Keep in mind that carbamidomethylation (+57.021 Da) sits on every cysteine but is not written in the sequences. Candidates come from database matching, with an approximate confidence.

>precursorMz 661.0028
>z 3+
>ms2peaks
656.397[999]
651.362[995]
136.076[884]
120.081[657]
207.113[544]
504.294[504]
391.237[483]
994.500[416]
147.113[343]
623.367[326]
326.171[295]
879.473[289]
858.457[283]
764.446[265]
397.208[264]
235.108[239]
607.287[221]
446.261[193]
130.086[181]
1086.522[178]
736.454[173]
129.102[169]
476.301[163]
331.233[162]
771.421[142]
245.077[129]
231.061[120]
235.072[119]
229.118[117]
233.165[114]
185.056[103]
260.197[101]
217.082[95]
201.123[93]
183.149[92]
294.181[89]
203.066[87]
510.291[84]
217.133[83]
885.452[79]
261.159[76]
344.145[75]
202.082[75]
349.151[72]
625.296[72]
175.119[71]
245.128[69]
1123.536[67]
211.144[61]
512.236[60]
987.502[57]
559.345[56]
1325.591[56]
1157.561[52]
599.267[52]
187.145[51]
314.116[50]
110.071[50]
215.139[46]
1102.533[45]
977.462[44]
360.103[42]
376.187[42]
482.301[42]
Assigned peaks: 120.081 Imm-F | 129.102 y1-H2O+ | 130.086 y1-NH3+ | 136.076 Imm-Y | 147.113 y1+ | 183.149 internal PL-CO | 185.056 internal SD-H2O | 201.123 internal LD-CO | 203.066 internal SD | 207.113 internal YA-CO | 211.144 internal PL | 217.082 internal ES | 229.118 internal LD | 231.061 internal DD | 233.165 internal LF-CO | 235.108 internal YA | 245.077 internal DE | 260.197 y2+ | 261.159 internal LF | 326.171 internal DPL | 331.233 y3+ | 344.145 internal LDD | 360.103 internal DDE | 376.187 internal FLD | 397.208 internal PLDA | 446.261 y4+ | 476.301 a4+ | 504.294 b4+ | 510.291 internal PLDAL | 559.345 y5+ | 623.367 a5+ | 651.362 b5+ | 656.397 y6+ | 736.454 a6+ | 764.446 b6+ | 771.421 y7+ | 858.457 y8+ | 879.473 b7+ | 987.502 y9+ | 994.500 b8+ | 1102.533 y10+ | 1123.536 b9+ | 1325.591 b11+
Peptide: RYALFLDDESDPLDALK
Assignment confidence: confident, 99%
Share of listed intensity explained: 83%; Bonds covered: 13 of 16; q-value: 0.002; Specificity: one end was not made by the enzyme; Residues whose order the peaks leave open: R1-L4

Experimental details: The study's record names Spodoptera frugiperda and Trichoplusia ni. Conditions of this sample: strain: Sf21; material: cells; extract: tryptic peptides, high pH reversed-phase prefractionated; method: MaxQuant Andromeda peak list, HCD FTMS. The digestion used trypsin. Peaks come from MaxQuant's processed lists, in which most multiply charged fragments are given as 1+.